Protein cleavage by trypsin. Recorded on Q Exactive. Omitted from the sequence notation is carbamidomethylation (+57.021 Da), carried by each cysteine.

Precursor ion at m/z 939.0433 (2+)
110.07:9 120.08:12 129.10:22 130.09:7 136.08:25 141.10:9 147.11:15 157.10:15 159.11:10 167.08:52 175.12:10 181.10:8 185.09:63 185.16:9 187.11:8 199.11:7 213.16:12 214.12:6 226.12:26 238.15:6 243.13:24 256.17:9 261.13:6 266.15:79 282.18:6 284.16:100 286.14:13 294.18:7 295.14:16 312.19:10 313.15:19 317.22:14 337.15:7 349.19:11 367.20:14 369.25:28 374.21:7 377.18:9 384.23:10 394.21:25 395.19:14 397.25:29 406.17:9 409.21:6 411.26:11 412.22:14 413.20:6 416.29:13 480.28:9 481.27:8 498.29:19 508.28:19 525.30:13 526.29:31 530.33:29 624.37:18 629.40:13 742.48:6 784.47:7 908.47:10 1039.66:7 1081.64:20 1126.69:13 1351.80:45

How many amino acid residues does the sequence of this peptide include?
It contains 18 residues.

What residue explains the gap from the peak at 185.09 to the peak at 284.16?
Taking the difference yields 99.07, in agreement with valine (V), residue mass 99.07.

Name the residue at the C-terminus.
Lysine, symbol K.

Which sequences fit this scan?
#1 PSVLEPQSVPTLVNVGLK | almost certain, 99%

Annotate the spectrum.
284.16: b3 | 266.15: b3-H2O | 185.09: b2 | 167.08: b2-H2O | 1351.80: y13 | 526.29: b5 | 397.25: b4 | 530.33: y5 | 369.25: a4 | 226.12: internal-PQ | 243.13: internal-LE | 129.10: y1-H2O | 498.29: a5 | 313.15: internal-PQS | 508.28: b5-H2O | 624.37: internal-PTLVNV | 295.14: internal-PQS-H2O | 147.11: y1 | 157.10: a2 | 317.22: y3 | 412.22: internal-PQSV | 525.30: internal-PTLVN | 629.40: y6 | 416.29: y4 | 1126.69: y11 | 213.16: internal-VL | 411.26: internal-VPTL | 384.23: internal-NVGL | 312.19: internal-PTL | 159.11: internal-SV-CO | 185.16: internal-VL-CO | 256.17: a3 | 187.11: internal-SV | 181.10: internal-PT-H2O | 199.11: internal-PT | 1039.66: y10 | 130.09: y1-NH3 | 294.18: internal-PTL-H2O | 214.12: internal-VN | 742.48: y7